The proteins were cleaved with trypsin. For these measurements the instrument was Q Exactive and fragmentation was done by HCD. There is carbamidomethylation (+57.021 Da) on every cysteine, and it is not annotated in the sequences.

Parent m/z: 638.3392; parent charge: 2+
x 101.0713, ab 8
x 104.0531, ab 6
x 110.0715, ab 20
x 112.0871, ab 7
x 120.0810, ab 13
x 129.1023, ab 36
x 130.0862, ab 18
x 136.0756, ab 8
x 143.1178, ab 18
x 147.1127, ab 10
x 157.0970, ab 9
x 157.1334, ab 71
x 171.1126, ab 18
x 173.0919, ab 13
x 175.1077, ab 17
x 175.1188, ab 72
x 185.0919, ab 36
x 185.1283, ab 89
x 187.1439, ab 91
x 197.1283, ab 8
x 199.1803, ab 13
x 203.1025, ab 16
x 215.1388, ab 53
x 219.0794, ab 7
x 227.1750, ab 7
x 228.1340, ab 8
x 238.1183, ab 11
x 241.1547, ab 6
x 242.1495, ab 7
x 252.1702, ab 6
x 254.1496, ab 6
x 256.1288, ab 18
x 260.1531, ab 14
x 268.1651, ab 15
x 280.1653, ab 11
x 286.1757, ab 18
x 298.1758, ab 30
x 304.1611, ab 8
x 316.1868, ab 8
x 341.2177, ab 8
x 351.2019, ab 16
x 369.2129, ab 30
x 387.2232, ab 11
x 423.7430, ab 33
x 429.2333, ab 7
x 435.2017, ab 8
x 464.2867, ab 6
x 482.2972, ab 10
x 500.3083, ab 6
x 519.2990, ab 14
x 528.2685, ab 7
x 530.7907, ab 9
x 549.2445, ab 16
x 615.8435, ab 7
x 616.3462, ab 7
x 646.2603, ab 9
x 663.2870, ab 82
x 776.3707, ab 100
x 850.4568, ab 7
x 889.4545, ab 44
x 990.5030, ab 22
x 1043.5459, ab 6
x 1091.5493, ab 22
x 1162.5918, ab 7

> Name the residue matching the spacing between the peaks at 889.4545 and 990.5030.
They sit 101.0485 apart, and that matches threonine (T) (residue mass 101.0477).

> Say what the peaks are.
ion	m/z
imm(M)	104.0531
imm(R-NH3)	112.0871
a2	157.1334
int(AT)	173.0919
int(TT-CO)	175.1077
y1	175.1188
int(TT-H2O)	185.0919
b2	185.1283
int(TL-CO)	187.1439
int(TL-H2O)	197.1283
int(LI-CO)	199.1803
int(TT)	203.1025
int(TL)	215.1388
int(LI)	227.1750
int(IN)	228.1340
b3-H2O	268.1651
b3	286.1757
int(TTL-H2O)	298.1758
y2	304.1611
int(TTL)	316.1868
int(LIN)	341.2177
b4-H2O	369.2129
b4	387.2232
y3	435.2017
b5-H2O	482.2972
b5	500.3083
y4	549.2445
y5-NH3	646.2603
y5	663.2870
y6	776.3707
y7	889.4545
y8	990.5030
y9	1091.5493
y10	1162.5918

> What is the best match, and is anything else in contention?
IATTLINNMER
Est. probability: 99%
Competing matches: none

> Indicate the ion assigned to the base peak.
m/z 776.3707 is y6: the last 6 residues (INNMER), charge 1+.

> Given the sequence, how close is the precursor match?
That is an error of -1.1 ppm, since the calculated m/z is 638.3399.

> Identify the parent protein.
3-ketoacyl-CoA thiolase (fadA, B6EGU1), residues 352 to 362.

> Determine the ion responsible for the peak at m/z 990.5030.
Assignment for m/z 990.5030: y8, i.e. the last 8 residues (TLINNMER), charge 1+.